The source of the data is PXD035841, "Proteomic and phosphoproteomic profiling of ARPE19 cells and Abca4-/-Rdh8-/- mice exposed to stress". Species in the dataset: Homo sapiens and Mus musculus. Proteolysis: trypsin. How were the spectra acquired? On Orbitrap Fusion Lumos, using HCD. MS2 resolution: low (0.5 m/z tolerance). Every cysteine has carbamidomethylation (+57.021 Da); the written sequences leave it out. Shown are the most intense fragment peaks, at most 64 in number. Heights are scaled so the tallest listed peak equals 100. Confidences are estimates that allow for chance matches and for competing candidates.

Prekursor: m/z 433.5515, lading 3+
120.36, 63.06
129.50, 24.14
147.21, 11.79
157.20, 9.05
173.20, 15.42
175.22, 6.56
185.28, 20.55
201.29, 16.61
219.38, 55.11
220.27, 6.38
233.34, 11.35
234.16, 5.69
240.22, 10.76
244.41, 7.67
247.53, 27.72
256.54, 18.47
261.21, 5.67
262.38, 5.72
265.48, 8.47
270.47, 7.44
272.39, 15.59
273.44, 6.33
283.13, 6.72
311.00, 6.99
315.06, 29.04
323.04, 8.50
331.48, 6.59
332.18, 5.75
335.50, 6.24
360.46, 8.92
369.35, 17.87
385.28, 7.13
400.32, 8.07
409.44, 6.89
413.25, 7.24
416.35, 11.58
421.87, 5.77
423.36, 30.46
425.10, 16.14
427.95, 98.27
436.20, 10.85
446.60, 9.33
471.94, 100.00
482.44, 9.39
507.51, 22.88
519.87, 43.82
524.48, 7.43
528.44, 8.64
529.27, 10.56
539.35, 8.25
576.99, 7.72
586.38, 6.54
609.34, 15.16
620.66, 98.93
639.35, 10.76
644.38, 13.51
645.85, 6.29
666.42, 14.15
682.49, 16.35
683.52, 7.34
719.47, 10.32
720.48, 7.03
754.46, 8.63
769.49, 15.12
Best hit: RSSPEPDGGATPK
Assignment confidence: 55%
Next best: PTSNEGNAQKPR (prob. 5%); none of these (prob. 40%)
More than one sequence is compatible with the scan.
Peaks accounted for, assuming the first:
120.36, 63.06 [unknown]
129.50, 24.14 [unknown]
147.21, 11.79 [y1]
157.20, 9.05 [unknown]
173.20, 15.42 [y3^2]
175.22, 6.56 [unknown]
185.28, 20.55 [unknown]
201.29, 16.61 [unknown]
219.38, 55.11 [unknown]
220.27, 6.38 [unknown]
233.34, 11.35 [unknown]
234.16, 5.69 [unknown]
240.22, 10.76 [unknown]
244.41, 7.67 [unknown]
247.53, 27.72 [unknown]
256.54, 18.47 [unknown]
261.21, 5.67 [unknown]
262.38, 5.72 [unknown]
265.48, 8.47 [unknown]
270.47, 7.44 [unknown]
272.39, 15.59 [unknown]
273.44, 6.33 [unknown]
283.13, 6.72 [unknown]
311.00, 6.99 [unknown]
315.06, 29.04 [unknown]
323.04, 8.50 [unknown]
331.48, 6.59 [unknown]
332.18, 5.75 [unknown]
335.50, 6.24 [unknown]
360.46, 8.92 [unknown]
369.35, 17.87 [unknown]
385.28, 7.13 [b7^2]
400.32, 8.07 [a4]
409.44, 6.89 [unknown]
413.25, 7.24 [unknown]
416.35, 11.58 [y4]
421.87, 5.77 [unknown]
423.36, 30.46 [unknown]
425.10, 16.14 [unknown]
427.95, 98.27 [precursor-H2O^3]
436.20, 10.85 [y9^2]
446.60, 9.33 [unknown]
471.94, 100.00 [unknown]
482.44, 9.39 [unknown]
507.51, 22.88 [unknown]
519.87, 43.82 [unknown]
524.48, 7.43 [unknown]
528.44, 8.64 [y11^2 or b11^2]
529.27, 10.56 [unknown]
539.35, 8.25 [b5-H2O]
576.99, 7.72 [b12^2]
586.38, 6.54 [unknown]
609.34, 15.16 [unknown]
620.66, 98.93 [unknown]
639.35, 10.76 [unknown]
644.38, 13.51 [unknown]
645.85, 6.29 [unknown]
666.42, 14.15 [unknown]
682.49, 16.35 [unknown]
683.52, 7.34 [unknown]
719.47, 10.32 [unknown]
720.48, 7.03 [unknown]
754.46, 8.63 [unknown]
769.49, 15.12 [b7]